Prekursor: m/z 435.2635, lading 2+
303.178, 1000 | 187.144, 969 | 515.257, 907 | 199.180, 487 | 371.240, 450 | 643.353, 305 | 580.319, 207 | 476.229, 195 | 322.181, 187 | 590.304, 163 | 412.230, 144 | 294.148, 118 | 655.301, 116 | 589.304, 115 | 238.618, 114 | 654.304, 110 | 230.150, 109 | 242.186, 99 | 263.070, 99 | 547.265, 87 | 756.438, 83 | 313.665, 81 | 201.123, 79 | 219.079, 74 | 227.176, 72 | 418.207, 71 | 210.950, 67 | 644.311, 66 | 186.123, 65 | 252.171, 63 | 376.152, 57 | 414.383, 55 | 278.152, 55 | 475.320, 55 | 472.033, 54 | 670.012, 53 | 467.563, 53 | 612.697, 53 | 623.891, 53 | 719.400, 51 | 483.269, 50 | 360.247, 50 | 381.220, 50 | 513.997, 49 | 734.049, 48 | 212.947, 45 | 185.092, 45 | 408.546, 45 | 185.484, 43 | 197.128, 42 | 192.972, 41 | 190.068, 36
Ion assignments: 303.178 = y2 +QR | 418.207 = y3 +D | 515.257 = y4 +P | 643.353 = y5 +K | 322.181 = y5 2+ | 756.438 = y6 +L | 227.176 = b2 +LL | 313.665 = y5-NH3 2+ | 199.180 = a2 | 242.186 = LK internal
Peptide matches:
1. LLKPDQR: very strong
Mods: none; Formula: C38H68N12O11; Matched intensity: 42%; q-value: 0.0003; Organism: Chlorobaculum tepidum; Stretches of unproven order: Q6-R7

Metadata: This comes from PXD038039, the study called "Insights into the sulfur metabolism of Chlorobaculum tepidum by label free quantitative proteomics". The biological material was derived from Chlorobaculum tepidum TLS. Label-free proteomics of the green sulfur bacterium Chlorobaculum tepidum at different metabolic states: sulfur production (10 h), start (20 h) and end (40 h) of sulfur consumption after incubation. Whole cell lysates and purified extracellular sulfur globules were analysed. Experimental condition: material: whole cell lysate; time: 40 hours post incubation. Enzyme: trypsin. Ions fragmented via HCD.